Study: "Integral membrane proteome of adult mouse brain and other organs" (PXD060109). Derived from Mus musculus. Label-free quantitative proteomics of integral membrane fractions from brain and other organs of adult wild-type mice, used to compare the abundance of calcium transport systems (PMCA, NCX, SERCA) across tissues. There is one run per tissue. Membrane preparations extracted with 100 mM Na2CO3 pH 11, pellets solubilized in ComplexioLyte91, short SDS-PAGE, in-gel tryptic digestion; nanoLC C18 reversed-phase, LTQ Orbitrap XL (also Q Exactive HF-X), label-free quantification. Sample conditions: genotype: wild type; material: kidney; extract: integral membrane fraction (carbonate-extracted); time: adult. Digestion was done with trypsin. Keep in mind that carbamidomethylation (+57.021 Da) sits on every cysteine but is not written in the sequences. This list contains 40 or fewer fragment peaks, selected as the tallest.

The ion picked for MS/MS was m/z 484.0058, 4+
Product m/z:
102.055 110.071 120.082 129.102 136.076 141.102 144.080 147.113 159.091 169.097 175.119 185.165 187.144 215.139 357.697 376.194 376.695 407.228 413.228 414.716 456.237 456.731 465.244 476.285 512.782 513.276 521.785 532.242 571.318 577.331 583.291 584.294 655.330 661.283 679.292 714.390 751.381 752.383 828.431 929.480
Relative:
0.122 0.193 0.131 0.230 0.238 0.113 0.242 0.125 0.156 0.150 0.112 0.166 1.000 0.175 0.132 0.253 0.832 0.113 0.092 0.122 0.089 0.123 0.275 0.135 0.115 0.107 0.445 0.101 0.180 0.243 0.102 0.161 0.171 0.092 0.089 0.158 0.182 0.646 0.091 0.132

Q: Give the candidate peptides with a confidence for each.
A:
* EKEYELVLTNHTSLTR: 0.99

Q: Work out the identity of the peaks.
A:
m/z 521.785: y9²⁺
m/z 465.244: y8²⁺
m/z 577.331: y5
m/z 136.076: Y immonium
m/z 110.071: H immonium
m/z 571.318: y10²⁺
m/z 714.390: y6
m/z 476.285: y4
m/z 357.697: y6²⁺
m/z 929.480: y8
m/z 456.731: y8-NH3²⁺
m/z 102.055: a1
m/z 414.716: y7²⁺
m/z 512.782: y9-H2O²⁺
m/z 175.119: y1
m/z 513.276: y9-NH3²⁺
m/z 532.242: b4-H2O
m/z 661.283: b5-H2O
m/z 828.431: y7
m/z 456.237: y8-H2O²⁺
m/z 679.292: b5